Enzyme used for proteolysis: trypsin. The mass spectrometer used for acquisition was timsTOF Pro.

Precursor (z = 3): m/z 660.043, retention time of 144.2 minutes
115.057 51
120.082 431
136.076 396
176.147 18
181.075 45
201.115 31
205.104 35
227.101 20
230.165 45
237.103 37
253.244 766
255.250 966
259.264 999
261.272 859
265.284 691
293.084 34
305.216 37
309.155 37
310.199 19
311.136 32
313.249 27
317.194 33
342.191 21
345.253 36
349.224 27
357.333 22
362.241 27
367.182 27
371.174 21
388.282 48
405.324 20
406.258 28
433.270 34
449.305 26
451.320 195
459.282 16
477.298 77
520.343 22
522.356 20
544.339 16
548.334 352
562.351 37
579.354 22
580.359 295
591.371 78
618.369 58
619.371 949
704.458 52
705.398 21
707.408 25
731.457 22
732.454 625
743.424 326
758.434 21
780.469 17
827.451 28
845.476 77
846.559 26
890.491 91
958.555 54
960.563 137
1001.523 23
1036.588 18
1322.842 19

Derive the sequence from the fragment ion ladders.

The uncharged mass of the precursor at m/z 660.043 (3+) is 1977.107 Da.

y series read C-terminus first; origin at water plus a proton (19.018):
y1 451.320: +432.302 = K(+304.21)
y2 580.359: +129.039 = E
y3 743.424: +163.065 = Y
y4 890.491: +147.067 = F
From the end of the y ladder to the whole peptide (MH+): 1087.62 = a gap of unknown composition

b series, read from the N-terminus, beginning at a proton (1.007):
b1 406.258: +405.251 = T with the terminal +304.21
b2 477.298: +71.040 = A
b3 548.334: +71.036 = A
b4 619.371: +71.037 = A
b5 732.454: +113.083 = L/I
b7 960.563: +228.109 = a mass that would fit D + L/I, or E + V, or M + P

Between the cleavages of b 960.563 and y 890.491, by the precursor mass: 128.07 = Q

Reading, N- to C-terminus: (+304.21)-TAAAL<gap 228.109>QFYEK(+304.21) (unresolved stretches are given as masses). L stands for leucine or isoleucine, which have the same mass.

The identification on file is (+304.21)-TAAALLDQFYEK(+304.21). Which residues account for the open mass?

LD accounts for the 228.109 gap (calc. 228.111).
The whole peptide comes to 1977.107 Da, against 1977.107 measured.

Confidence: 0.99
Matched peaks: 451.320 (y(1)), 580.359 (y(2)), 743.424 (y(3)), 890.491 (y(4)), 406.258 (b(1)), 477.298 (b(2)), 548.334 (b(3)), 619.371 (b(4)), 732.454 (b(5)), 960.563 (b(7)), 562.351 (y(2)-18), 1001.523 (y(5)-17), 459.282 (b(2)-18), 449.305 (a(2)), 520.343 (a(3)), 704.458 (a(5)), 311.136 (int. FY), 120.082 (imm. F), 136.076 (imm. Y)